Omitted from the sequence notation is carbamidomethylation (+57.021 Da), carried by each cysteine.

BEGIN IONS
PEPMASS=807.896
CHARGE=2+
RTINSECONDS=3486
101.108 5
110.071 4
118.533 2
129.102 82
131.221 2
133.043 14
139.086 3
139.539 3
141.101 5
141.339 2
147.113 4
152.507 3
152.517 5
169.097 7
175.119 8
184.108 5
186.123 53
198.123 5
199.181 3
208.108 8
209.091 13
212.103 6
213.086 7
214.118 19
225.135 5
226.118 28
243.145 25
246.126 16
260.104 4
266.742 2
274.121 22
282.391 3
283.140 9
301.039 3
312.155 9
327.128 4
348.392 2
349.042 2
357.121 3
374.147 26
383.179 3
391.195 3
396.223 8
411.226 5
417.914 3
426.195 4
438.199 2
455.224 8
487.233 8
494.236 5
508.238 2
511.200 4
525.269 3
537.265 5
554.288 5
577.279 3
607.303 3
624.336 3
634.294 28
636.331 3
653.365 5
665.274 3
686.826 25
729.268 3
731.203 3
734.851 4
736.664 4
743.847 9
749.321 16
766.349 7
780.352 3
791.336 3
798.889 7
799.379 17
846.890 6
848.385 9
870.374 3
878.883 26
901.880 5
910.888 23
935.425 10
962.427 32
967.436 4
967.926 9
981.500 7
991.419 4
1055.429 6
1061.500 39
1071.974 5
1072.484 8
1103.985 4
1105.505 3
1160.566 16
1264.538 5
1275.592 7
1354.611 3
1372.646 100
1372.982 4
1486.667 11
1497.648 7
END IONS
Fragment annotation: y1 +R = 175.119 | y3 +SE = 391.195 | y5 +GW = 634.294 | y6 +D = 749.321 | y7 +V = 848.385 | y8 +N = 962.427 | y9 +V = 1061.500 | y10 +V = 1160.566 | y11 +D = 1275.592 | y12 +P = 1372.646 | y12++ = 686.826 | y13++ +N = 743.847 | b2 +KN = 243.145 | b4 +PD = 455.224 | b5 +V = 554.288 | b6 +V = 653.365 | b9 +NVD = 981.500 | y13-H2O++ = 734.851 | b2-H2O = 225.135 | b2-NH3 = 226.118 | b4-NH3 = 438.199 | b5-NH3 = 537.265 | b6-NH3 = 636.331 | a1 = 101.108 | precursor-H2O++ = 798.889 | precursor-NH3++ = 799.379 | int(NP-CO) = 184.108 | int(NP) = 212.103 | int(PD) = 213.086 | int(PDV) = 312.155 | int(NPD) = 327.128 | int(PDVV) = 411.226 | int(NPDV) = 426.195 | int(PDVVN) = 525.269 | int(PDVVNV) = 624.336
Peptide candidates:
* KNPDVVNVDGWSER | 99%
Formula: C69H107N21O24 | Theoretical neutral mass: 1613.7798 Da | Matched intensity: 46% | Cleavages seen: 11 of 13 | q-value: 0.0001 | Protein match: Clathrin adaptor alpha/beta/gamma-adaptin appendage Ig-like subdomain domain-containing protein (AXG93_4102s1020, A0A176VW45) | Observed mass: 1613.777 Da | Order not shown by the fragments: G10-W11, S12-E13
Likely also present: NVCIIPTSAHGTNPASAAM(+15.99)CGM(+15.99)K, charge 3, m/z 807.37; its peaks: y1 = 147.113 | b2 = 214.118 | b3 = 374.147 | b4 = 487.233 | y4 = 511.200 | y6 = 729.268 | y10 = 1055.429

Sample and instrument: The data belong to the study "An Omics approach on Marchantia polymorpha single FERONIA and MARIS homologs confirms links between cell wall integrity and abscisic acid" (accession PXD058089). This one is from Marchantia polymorpha. Conditions of this sample: run type: fraction series; material: thallus with rhizoids; pooled conditions: Tak-1, Tak-2, Mpfer-1, Mpmri-1; extract: strong cation exchange fractionation; fraction: SCX fraction 7. Enzymatic digestion was performed using trypsin. MS instrument: Q Exactive Plus | fragmentation: HCD.